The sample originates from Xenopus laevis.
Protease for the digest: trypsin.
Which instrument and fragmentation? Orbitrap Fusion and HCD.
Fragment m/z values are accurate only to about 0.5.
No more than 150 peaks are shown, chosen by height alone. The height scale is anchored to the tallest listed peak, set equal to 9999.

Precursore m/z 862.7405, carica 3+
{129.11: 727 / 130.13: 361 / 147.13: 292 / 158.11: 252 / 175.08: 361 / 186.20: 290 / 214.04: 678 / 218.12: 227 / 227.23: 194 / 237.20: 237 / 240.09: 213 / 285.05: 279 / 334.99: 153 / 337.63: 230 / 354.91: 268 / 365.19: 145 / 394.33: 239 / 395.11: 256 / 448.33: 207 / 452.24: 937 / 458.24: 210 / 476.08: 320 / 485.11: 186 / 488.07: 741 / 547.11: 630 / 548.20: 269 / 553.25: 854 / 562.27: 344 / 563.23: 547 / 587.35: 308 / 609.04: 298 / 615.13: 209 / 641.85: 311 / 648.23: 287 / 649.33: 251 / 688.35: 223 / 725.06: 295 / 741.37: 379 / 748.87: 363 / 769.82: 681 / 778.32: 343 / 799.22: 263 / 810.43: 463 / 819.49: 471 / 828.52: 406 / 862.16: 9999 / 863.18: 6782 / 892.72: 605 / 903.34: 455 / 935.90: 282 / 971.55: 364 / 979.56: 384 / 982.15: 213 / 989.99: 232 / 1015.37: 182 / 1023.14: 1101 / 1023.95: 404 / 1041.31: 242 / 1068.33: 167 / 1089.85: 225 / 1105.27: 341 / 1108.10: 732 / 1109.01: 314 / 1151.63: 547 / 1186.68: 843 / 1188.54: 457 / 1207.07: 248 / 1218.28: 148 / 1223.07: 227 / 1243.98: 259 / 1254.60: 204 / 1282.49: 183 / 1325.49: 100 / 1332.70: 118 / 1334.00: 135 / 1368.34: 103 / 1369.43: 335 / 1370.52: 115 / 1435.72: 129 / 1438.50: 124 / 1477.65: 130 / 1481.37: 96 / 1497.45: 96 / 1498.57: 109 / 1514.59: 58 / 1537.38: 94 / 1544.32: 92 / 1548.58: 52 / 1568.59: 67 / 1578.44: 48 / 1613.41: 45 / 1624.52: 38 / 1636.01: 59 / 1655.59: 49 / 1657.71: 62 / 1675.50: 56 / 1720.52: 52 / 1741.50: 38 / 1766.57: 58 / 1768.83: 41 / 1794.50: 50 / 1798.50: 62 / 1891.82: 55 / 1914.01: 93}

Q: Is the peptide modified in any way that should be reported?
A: No, none to report.

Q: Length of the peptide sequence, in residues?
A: A total of 24 residues.

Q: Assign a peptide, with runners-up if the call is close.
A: VNASGISSSQSAQSAYEDEKPFQR (high)

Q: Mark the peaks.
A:
175.08  y1
547.11  y4
1282.49  y10
641.85  y10^2
1369.43  y11
1497.45  y12
1568.59  y13
1655.59  y14
828.52  y14^2
892.72  y15^2
935.90  y16^2
979.56  y17^2
1023.14  y18^2
1108.10  y20^2
1151.63  y21^2
1243.98  y23^2
214.04  b2
769.82  b16^2
158.11  y1-NH3
186.20  a2
548.20  y4 M+1
1370.52  y11 M+1
1498.57  y12 M+1

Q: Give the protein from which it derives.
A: Uncharacterized protein LOC108714722 isoform X1 (LOC108714722, A0A8J1MZY8), residues 278 to 301; the same sequence is also encoded elsewhere (other genes: 1).